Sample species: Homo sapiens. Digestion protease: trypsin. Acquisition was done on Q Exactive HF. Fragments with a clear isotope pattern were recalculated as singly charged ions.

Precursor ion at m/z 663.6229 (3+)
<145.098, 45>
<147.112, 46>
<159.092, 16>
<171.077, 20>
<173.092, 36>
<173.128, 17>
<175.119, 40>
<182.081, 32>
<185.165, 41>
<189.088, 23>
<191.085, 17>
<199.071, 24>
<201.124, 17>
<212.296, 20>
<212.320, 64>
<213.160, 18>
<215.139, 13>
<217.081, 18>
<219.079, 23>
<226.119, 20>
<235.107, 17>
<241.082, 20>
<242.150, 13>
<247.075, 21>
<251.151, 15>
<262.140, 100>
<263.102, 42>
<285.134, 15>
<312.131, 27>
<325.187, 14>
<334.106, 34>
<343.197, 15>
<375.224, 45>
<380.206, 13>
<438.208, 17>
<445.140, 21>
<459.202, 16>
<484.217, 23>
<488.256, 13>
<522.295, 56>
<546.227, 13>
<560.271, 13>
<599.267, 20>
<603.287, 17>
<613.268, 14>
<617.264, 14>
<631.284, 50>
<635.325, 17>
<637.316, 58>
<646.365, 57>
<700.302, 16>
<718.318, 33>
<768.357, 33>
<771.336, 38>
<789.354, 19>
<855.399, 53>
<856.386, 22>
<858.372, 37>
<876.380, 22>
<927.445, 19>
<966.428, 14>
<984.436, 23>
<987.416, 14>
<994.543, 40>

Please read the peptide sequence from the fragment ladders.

The neutral mass is 1987.847 Da for the 3+ precursor at m/z 663.6229.

y ions read from the C-terminal end; the starting point is water plus a proton (19.018):
y1 147.112: +128.094 = K
y2 262.140: +115.028 = D
y3 375.224: +113.084 = L/I
y4 522.295: +147.071 = F
y5 637.316: +115.021 = D
y6 768.357: +131.041 = M
y7 855.399: +87.042 = S
y8 984.436: +129.037 = E
Subtracting the last y ion from MH+: 1004.42 = residues not identified by this step

Starting from a proton (1.007), the b series reads from the N-terminus:
b2 173.092: +172.085 = a gap that may be A + T (this step gives no order)
b? 484.217: +311.125 = residues not identified by this step
b? 631.284: +147.067 = F
b? 718.318: +87.034 = S
b? 789.354: +71.036 = A
b? 876.380: +87.026 = S

Given the precursor mass, the b ion at 876.380 and the y ion at 984.436 break bonds that are 129.05 apart: E

Together the steps give [gap 172.085][gap 311.125]FSASEESMDFLDK, with each open stretch written as its mass. L = Leu or Ile.

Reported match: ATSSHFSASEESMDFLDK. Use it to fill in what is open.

- AT: calculated 172.085, observed 172.085
- SSH: calculated 311.123, observed 311.125
Peptide mass: 1987.847 Da (calculated).

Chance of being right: 99%
Fragment ions: 262.140 = y2 | 637.316 = y5 | 522.295 = y4 | 855.399 = y7 | 631.284 = b6 | 147.112 = y1 | 375.224 = y3 | 145.098 = a2 | 263.102 = internal-DF | 771.336 = b8-H2O | 858.372 = b9-H2O | 173.092 = b2 | 334.106 = internal-SMD | 768.357 = y6 | 718.318 = b7 | 312.131 = internal-SSH | 199.071 = internal-SE-H2O | 984.436 = y8 | 484.217 = b5 | 219.079 = internal-SM | 189.088 = internal-TS | 876.380 = b9 | 247.075 = internal-MD | 171.077 = internal-TS-H2O | 789.354 = b8 | 217.081 = internal-SE | 191.085 = internal-SM-CO | 235.107 = internal-FS | 603.287 = a6 | 459.202 = internal-SSHF | 700.302 = b7-H2O | 285.134 = internal-HF | 613.268 = b6-H2O | 987.416 = b10-H2O | 966.428 = y8-H2O